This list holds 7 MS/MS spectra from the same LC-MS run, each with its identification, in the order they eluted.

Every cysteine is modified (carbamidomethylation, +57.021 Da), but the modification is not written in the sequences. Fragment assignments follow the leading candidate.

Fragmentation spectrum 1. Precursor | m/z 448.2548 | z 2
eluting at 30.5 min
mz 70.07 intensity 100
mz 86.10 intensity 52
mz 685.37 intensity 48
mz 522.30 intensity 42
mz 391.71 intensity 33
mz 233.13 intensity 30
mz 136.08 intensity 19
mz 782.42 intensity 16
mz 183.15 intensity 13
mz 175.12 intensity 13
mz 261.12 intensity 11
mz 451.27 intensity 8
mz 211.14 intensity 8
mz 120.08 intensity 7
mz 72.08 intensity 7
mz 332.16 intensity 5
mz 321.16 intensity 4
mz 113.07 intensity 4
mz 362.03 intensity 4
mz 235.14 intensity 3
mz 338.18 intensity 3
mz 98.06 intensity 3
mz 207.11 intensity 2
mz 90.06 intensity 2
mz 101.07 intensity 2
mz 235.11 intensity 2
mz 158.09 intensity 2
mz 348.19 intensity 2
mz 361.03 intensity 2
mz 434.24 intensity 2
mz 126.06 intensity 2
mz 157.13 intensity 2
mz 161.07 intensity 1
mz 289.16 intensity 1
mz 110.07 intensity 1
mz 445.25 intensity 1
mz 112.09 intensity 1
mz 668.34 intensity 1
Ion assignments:
175.12	y1 +R
338.18	y2 +Y
451.27	y3 +L
522.30	y4 +A
685.37	y5 +Y
782.42	y6 +P
391.71	y6^2
211.14	b2 +LP
445.25	b4 +YA
158.09	y1-17
321.16	y2-17
434.24	y3-17
668.34	y5-17
183.15	a2
207.11	internal YA-28
233.13	internal PY-28
235.11	internal YA
261.12	internal PY
332.16	internal PYA
348.19	internal YAL
70.07	Imm-P
86.10	Imm-L/I
112.09	Imm-R-17
136.08	Imm-Y
Likeliest peptide: LPYALYR
Match confidence: 99%
Next best: nothing close
Modified residues: none; Intensity explained: 91%; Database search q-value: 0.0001; Observed mass: 894.495 Da; Order taken from the database: none

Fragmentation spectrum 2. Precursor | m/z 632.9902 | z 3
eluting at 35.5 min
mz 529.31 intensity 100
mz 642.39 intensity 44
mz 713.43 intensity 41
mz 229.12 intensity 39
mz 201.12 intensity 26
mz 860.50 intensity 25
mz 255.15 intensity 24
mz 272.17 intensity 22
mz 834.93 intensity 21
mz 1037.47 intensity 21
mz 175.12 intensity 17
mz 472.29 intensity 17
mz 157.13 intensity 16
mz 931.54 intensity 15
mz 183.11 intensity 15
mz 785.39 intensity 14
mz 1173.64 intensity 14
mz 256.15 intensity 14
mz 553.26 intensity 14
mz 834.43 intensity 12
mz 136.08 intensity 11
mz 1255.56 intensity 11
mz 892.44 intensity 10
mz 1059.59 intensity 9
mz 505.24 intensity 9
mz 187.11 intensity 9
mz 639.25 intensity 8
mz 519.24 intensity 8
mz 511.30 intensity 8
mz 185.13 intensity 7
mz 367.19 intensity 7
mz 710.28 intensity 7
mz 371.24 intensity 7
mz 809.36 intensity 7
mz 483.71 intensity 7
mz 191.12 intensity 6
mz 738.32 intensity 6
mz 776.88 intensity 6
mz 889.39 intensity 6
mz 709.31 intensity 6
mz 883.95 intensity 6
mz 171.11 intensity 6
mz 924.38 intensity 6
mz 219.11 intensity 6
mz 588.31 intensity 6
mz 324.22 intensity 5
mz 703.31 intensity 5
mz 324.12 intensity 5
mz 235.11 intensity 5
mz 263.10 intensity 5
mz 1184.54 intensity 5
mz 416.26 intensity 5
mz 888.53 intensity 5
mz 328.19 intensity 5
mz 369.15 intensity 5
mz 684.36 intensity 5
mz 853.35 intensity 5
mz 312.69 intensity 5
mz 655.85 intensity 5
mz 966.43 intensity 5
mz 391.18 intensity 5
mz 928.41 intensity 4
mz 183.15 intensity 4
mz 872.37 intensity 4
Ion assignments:
175.12	y1 +R
272.17	y2 +P
371.24	y3 +V
472.29	y4 +T
529.31	y5 +G
642.39	y6 +L
713.43	y7 +A
860.50	y8 +F
931.54	y9 +A
1059.59	y10 +Q
1173.64	y11 +N
655.85	y12^2 +H
684.36	y13^2 +G
785.39	y15^2 +SD
834.93	y16^2 +V
892.44	y17^2 +D
229.12	b2 +LD
328.19	b3 +V
966.43	b9
483.71	b9^2
1037.47	b10 +A
519.24	b10^2
1184.54	b11 +F
1255.56	b12 +A
255.15	y2-17
511.30	y5-18
256.15	y5-18^2
312.69	y6-18^2
776.88	y15-17^2
201.12	a2
157.13	internal AL-28
171.11	internal LG
185.13	internal AL
187.11	internal VS
191.12	internal AF-28
219.11	internal AF
Likeliest peptide: LDVSDGHNQAFALGTVPR
Match confidence: 99%
Next best: nothing close
Modified residues: none; Intensity explained: 76%; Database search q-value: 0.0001; Observed mass: 1895.949 Da; Order taken from the database: S4-D5

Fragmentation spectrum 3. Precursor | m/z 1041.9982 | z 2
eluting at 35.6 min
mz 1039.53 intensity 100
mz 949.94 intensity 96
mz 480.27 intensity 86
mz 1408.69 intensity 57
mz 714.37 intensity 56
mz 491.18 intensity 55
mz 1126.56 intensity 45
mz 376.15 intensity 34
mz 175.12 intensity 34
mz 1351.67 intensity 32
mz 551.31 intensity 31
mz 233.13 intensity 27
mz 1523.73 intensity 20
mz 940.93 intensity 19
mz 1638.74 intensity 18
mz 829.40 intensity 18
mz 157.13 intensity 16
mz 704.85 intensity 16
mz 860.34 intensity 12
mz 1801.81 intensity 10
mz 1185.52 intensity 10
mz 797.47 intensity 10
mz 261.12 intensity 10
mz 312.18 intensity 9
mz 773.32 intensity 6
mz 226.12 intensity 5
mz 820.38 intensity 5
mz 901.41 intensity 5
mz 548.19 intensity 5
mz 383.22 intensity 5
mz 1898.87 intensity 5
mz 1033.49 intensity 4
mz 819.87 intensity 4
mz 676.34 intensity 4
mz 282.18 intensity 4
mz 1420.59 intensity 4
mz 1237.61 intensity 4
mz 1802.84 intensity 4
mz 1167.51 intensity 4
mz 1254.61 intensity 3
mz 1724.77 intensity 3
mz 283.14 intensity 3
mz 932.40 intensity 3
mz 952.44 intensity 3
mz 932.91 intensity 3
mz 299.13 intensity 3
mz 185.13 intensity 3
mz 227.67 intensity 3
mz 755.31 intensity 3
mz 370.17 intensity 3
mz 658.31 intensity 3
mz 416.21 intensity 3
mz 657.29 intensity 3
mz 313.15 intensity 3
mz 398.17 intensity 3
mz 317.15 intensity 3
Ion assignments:
175.12	y1 +R
312.18	y2 +H
383.22	y3 +A
480.27	y4 +P
551.31	y5 +A
714.37	y6 +Y
829.40	y7 +D
1039.53	y9 +PL
1126.56	y10 +S
1351.67	y12 +PQ
676.34	y12^2
1408.69	y13 +G
704.85	y13^2
1523.73	y14 +D
1638.74	y15 +D
819.87	y15^2
1801.81	y16 +Y
901.41	y16^2
1898.87	y17 +P
949.94	y17^2
185.13	b2 +AL
282.18	b3 +P
1254.61	b12
1237.61	y11-17
940.93	y17-18^2
657.29	b6-18
157.13	a2
1033.49	precursor-17^2
226.12	internal PQ
233.13	internal PY-28
261.12	internal PY
283.14	internal GPQ
313.15	internal PQS
370.17	internal GPQS
376.15	internal PYD
398.17	internal DGPQ
491.18	internal PYDD
548.19	internal PYDDG
Likeliest peptide: ALPYDDGPQSPLDYAPAHR
Match confidence: 99%
Next best: nothing close
Modified residues: none; Intensity explained: 91%; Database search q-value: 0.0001; Observed mass: 2081.982 Da; Order taken from the database: A1-L2, P8-Q9, P11-L12

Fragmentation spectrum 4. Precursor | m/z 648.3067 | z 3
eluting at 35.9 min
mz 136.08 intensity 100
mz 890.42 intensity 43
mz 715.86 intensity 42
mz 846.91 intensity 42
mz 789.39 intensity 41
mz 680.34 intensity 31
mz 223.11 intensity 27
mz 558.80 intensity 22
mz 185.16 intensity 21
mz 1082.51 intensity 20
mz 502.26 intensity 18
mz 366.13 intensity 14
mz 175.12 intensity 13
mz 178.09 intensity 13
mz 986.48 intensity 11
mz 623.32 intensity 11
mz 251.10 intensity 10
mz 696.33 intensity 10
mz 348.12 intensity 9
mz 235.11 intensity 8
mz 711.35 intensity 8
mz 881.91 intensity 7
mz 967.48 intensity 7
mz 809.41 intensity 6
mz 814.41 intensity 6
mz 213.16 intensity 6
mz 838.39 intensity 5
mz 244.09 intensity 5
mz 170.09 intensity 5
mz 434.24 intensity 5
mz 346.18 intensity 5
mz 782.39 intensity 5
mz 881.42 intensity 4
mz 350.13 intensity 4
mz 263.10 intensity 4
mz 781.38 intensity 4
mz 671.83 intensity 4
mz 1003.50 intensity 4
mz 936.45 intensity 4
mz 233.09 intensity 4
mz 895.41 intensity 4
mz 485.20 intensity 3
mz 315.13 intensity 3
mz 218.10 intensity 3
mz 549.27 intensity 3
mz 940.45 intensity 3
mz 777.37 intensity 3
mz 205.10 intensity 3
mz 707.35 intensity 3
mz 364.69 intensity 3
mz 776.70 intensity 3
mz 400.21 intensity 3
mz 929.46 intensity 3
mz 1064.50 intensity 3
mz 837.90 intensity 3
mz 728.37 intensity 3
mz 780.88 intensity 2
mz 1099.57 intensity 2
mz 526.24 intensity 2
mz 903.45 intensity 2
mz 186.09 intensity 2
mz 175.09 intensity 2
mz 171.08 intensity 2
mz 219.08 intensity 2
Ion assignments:
175.12	y1 +R
346.18	y3 +GN
728.37	y6 +PER
364.69	y6^2
400.21	y7^2 +A
1003.50	y9 +GF
502.26	y9^2
558.80	y10^2 +I
623.32	y11^2 +E
680.34	y12^2 +N
715.86	y13^2 +A
789.39	y14^2 +F
846.91	y15^2 +D
890.42	y16^2 +S
251.10	b2 +YS
366.13	b3 +D
711.35	y6-17
782.39	y7-17
929.46	y8-17
986.48	y9-17
1099.57	y10-17
671.83	y12-17^2
707.35	y13-17^2
780.88	y14-17^2
837.90	y15-18^2
838.39	y15-17^2
881.42	y16-18^2
881.91	y16-17^2
233.09	b2-18
348.12	b3-18
223.11	a2
186.09	internal AN
205.10	internal GF
235.11	internal DF-28
244.09	internal NE
263.10	internal DF
315.13	internal ANE
350.13	internal SDF
136.08	Imm-Y
781.38	y14-17^2 iso1
Likeliest peptide: YSDFANEIGFAPERGNR
Match confidence: 99%
Next best: nothing close
Modified residues: none; Intensity explained: 79%; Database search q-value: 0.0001; Observed mass: 1941.898 Da; Order taken from the database: G9-F10, P12-R14, G15-N16

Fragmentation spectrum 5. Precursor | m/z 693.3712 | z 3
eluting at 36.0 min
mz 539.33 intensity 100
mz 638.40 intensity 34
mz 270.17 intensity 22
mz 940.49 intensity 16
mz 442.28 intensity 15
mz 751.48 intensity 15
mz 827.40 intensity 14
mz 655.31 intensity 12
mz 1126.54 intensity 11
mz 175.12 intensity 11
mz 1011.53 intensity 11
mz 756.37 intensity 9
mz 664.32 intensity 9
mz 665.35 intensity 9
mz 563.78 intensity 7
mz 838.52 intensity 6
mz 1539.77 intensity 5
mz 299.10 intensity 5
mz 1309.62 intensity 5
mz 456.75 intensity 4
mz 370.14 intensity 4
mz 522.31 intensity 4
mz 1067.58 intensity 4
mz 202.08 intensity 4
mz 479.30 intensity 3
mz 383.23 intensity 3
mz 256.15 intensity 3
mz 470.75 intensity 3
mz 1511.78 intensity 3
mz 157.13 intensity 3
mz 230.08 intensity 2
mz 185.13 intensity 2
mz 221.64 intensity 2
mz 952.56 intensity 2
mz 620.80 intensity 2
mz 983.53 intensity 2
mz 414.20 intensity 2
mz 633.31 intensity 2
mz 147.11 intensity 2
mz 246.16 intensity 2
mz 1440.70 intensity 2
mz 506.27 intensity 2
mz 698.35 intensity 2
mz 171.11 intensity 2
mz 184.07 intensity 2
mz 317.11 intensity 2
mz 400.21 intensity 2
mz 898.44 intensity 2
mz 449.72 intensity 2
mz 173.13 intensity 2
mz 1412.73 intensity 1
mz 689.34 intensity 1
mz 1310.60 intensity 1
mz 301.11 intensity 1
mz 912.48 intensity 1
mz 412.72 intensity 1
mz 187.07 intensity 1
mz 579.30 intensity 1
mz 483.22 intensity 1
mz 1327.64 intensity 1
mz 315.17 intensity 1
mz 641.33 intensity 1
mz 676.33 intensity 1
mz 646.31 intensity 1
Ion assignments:
175.12	y1 +R
246.16	y2 +A
442.28	y4 +PV
221.64	y4^2
539.33	y5 +P
270.17	y5^2
638.40	y6 +V
751.48	y7 +L
838.52	y8 +S
952.56	y9 +N
1067.58	y10 +D
641.33	b5
756.37	b6 +D
827.40	b7 +A
414.20	b7^2
940.49	b8 +L
470.75	b8^2
1011.53	b9 +A
506.27	b9^2
1126.54	b10 +D
563.78	b10^2
620.80	b11^2 +N
1327.64	b12 +S
664.32	b12^2
1440.70	b13 +L
1539.77	b14 +V
522.31	y5-17
1309.62	b12-18
1310.60	b12-17
655.31	b12-18^2
983.53	a9
1511.78	a14
157.13	internal AL-28
171.11	internal VA
184.07	internal NS-18
185.13	internal AL
187.07	internal DA
202.08	internal NS
230.08	internal DN
299.10	internal DNS-18
301.11	internal ADN
315.17	internal NSL
317.11	internal DNS
Likeliest peptide: LQDRQDALADNSLVPPVAR
Match confidence: 99%
Next best: nothing close
Modified residues: none; Intensity explained: 88%; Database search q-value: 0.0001; Observed mass: 2077.092 Da; Order taken from the database: L1-Q5, P16-V17

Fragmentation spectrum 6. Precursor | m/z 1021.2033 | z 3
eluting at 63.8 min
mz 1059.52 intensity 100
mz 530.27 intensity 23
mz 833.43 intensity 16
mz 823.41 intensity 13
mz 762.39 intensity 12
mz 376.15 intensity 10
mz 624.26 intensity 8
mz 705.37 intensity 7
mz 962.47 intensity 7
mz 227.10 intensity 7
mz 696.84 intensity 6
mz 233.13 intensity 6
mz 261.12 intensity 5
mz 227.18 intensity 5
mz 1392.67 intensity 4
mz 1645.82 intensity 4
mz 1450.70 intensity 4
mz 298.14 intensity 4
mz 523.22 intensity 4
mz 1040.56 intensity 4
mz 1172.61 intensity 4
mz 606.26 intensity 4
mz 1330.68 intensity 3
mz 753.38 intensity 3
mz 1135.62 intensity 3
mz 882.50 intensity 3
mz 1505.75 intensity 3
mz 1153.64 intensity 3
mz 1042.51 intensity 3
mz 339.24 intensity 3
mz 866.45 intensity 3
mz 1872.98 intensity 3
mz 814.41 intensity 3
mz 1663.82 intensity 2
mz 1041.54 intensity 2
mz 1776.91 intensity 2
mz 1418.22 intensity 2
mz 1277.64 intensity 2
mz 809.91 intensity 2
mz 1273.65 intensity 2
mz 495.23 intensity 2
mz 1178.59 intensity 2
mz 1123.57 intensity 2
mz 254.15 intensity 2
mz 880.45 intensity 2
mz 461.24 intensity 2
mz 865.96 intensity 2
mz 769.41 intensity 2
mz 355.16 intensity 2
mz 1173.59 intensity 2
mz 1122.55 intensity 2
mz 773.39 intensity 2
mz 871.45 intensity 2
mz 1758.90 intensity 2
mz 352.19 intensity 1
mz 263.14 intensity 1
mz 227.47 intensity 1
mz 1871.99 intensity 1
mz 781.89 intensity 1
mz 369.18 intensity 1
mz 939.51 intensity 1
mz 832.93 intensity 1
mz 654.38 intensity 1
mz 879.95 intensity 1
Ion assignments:
461.24	y5
705.37	y7 +PF
762.39	y8 +G
833.43	y9 +A
962.47	y10 +E
1059.52	y11 +P
530.27	y11^2
1172.61	y12 +I
1273.65	y13 +T
1330.68	y14 +G
1418.22	y27^2
227.18	b2 +LI
809.91	b14^2
866.45	b15^2 +L
1042.51	y11-17
1871.99	b17-18
1872.98	b17-17
227.10	internal PE
233.13	internal PY-28
261.12	internal PY
298.14	internal PEA
339.24	internal PLK
355.16	internal PEAG
376.15	internal PYD
523.22	internal PYDF
624.26	internal PYDFT
654.38	internal PLKTDV
Likeliest peptide: LIPYDFTPLKTDVDLGTIPEAGPFGGATR
Match confidence: 90%
Next best: nothing close
Modified residues: none; Intensity explained: 71%; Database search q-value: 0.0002; Observed mass: 3060.588 Da; Order taken from the database: P3-D14, P23-F24, G25-R29

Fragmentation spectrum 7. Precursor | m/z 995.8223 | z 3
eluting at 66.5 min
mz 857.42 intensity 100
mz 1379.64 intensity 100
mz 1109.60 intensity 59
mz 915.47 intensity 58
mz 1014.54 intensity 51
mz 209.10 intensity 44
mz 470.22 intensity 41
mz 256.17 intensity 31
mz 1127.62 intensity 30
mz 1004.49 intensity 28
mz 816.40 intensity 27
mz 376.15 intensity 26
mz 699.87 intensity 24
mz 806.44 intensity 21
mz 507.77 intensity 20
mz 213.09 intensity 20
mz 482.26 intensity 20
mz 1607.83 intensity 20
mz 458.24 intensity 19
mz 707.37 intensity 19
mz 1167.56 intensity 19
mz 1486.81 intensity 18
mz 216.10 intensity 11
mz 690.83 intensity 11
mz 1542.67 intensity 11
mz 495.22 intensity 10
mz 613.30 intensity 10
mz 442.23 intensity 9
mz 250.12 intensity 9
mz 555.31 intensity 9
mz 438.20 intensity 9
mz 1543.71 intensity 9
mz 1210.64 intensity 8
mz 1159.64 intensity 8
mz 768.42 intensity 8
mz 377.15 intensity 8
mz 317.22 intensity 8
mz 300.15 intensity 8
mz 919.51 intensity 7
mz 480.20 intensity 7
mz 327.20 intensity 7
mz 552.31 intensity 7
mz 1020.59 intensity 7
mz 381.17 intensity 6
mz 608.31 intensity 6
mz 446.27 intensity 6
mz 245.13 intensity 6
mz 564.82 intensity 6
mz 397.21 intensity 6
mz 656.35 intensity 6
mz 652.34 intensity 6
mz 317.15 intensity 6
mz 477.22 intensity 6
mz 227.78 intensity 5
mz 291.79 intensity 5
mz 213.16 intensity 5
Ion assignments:
482.26	y4
613.30	y5 +M
857.42	y7 +PF
1004.49	y8 +F
1167.56	y9 +Y
1379.64	y11 +PD
209.10	b2 +AH
816.40	b9
915.47	b10 +V
458.24	b10^2
1014.54	b11 +V
507.77	b11^2
1127.62	b12 +I
1109.60	b12-18
555.31	b12-18^2
656.35	b14-18^2
213.09	internal PD
213.16	internal LV
216.10	internal TN
245.13	internal FP
317.15	internal TTN
376.15	internal YPD
438.20	internal PPGAD
495.22	internal PPGADG
Likeliest peptide: AHPPGADGLVVITTNYPDYFPFMTYAK
Match confidence: 90%
Next best: nothing close
Modified residues: none; Intensity explained: 66%; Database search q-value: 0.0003; Observed mass: 2984.445 Da; Order taken from the database: A1-H2, P3-L9, T13-Y16, P17-D18, P21-F22, T24-K27

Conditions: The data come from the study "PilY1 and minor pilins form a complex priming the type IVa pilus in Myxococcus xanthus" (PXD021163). Sample species: Myxococcus xanthus DK 1622. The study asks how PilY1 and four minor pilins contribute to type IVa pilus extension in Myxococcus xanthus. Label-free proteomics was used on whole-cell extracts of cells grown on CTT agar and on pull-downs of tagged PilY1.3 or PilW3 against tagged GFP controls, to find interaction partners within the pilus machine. Sample conditions: strain: DK1622 derivative. enzyme=trypsin. What were the spectra measured on? Q Exactive.